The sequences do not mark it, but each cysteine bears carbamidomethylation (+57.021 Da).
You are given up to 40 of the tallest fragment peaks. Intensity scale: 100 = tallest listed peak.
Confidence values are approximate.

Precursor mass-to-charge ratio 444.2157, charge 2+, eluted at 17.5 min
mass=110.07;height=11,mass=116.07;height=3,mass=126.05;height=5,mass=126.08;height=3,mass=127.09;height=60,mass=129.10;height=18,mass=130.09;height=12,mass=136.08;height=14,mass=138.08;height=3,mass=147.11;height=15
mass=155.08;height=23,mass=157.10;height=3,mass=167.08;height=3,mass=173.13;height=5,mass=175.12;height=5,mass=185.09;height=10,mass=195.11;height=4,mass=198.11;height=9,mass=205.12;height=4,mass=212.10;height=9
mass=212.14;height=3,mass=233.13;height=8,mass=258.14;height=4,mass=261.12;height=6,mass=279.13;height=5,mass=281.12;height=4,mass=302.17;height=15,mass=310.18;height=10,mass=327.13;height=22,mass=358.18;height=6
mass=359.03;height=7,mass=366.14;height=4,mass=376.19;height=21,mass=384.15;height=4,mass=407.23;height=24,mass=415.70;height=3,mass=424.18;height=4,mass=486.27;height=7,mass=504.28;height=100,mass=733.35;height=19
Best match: GPGGDPPYK
Posterior probability: 0.99
PTMs: none | Formula: C40H58N10O13 | Calculated monoisotopic mass: 886.4185 Da | Precursor mass error: -1.8 ppm | Backbone bonds with an ion: 7 of 8 | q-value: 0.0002 | Species: Homo sapiens | Neutral mass: 886.417 Da
Matched peaks: 127.09 is a2, 129.10 is y1-H2O, 130.09 is y1-NH3, 136.08 is immonium Y, 147.11 is y1, 155.08 is b2, 195.11 is internal PP, 212.10 is b3, 233.13 is internal PY-CO, 261.12 is internal PY, 310.18 is y2, 327.13 is internal PGGD, 358.18 is y7-H2O++, 366.14 is b5-H2O, 384.15 is b5, 407.23 is y3, 415.70 is y8++, 424.18 is internal PGGDP, 486.27 is y4-H2O, 504.28 is y4, 733.35 is y7

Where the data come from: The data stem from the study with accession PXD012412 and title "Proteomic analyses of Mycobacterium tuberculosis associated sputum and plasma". The study covers Mycobacterium tuberculosis and Homo sapiens. The sample: extract: FASP tryptic digest. Enzyme: trypsin. Fragmentation was carried out by HCD, with Q Exactive as the instrument.